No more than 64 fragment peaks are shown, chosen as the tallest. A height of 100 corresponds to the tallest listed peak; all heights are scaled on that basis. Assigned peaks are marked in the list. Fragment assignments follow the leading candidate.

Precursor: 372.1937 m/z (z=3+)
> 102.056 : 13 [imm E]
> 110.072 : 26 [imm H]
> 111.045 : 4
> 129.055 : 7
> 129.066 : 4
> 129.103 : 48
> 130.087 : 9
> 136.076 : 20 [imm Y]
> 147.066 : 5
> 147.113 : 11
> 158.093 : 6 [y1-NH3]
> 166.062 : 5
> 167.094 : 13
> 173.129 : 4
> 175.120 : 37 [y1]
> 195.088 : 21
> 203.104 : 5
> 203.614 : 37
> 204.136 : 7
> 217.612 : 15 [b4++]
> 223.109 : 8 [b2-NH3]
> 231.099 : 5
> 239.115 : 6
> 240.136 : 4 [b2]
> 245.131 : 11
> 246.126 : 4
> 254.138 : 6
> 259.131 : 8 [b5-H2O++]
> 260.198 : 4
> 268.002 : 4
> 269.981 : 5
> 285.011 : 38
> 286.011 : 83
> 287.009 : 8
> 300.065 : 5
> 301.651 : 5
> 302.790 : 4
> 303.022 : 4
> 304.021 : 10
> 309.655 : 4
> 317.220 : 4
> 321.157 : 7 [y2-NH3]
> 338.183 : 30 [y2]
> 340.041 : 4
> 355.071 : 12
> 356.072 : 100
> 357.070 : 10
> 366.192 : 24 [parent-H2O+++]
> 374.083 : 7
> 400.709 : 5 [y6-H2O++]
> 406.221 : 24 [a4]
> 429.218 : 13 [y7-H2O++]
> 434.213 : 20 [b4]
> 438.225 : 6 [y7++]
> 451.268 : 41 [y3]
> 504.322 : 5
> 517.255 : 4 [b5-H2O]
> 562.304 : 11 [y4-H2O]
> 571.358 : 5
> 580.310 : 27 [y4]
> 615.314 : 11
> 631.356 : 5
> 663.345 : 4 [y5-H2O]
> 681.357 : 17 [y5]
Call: [Gln->pyro-Glu]-QKGHTELYR
Match probability: 99%
Also possible: -
Calculated mass: 1113.5567 Da | Mass error: +2.3 ppm | Explained intensity: 40% | Cleavages seen: 6 of 8 | Measured neutral mass: 1113.559 Da

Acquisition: Cleaved with trypsin. How were the ions fragmented? By HCD.